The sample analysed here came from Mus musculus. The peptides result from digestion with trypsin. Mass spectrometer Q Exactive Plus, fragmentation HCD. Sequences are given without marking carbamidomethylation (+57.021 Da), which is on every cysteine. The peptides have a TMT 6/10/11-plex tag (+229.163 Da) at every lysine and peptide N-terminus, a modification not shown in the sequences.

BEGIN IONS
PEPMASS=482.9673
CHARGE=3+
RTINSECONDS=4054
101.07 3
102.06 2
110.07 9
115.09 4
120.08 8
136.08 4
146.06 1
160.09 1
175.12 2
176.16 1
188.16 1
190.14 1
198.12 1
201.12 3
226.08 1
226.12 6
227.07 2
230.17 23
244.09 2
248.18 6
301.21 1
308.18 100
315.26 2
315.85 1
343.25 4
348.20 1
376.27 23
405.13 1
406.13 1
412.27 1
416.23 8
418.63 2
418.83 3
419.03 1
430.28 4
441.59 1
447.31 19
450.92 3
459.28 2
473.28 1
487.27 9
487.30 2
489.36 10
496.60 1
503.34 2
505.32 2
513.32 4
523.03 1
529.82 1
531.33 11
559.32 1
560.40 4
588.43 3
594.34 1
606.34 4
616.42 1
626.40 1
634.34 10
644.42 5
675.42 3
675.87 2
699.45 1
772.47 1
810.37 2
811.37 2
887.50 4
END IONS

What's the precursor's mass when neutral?
1445.880 Da, which is the difference m/z − 1.00728 multiplied by 3.

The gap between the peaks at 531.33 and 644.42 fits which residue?
A difference of 113.09 is observed; it matches leucine or isoleucine (L/I), residue mass 113.08.

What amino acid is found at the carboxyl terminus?
Residue: lysine (K).

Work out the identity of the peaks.
101.07 imm Q, 230.17 whole tag, 315.26 a(1), 343.25 b(1), 376.27 y(1), 412.27 b(2)-18, 430.28 b(2), 447.31 y(2), 503.34 a(3), 513.32 b(3)-18, 531.33 b(3), 560.40 y(3), 616.42 a(4), 626.40 b(4)-18, 644.42 b(4), 675.42 y(4), 887.50 b(6)

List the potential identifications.
LSTLQDIAK, probability 0.99

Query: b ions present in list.
b1, b2, b3, b4 and b6.

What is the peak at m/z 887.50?
Identity of m/z 887.50: b(6) - the first 6 residues (LSTLQD), charge 1+.

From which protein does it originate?
Nesprin-3 (Syne3, Q4FZC9), residues 259 to 267.

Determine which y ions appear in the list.
y1, y2, y3 and y4.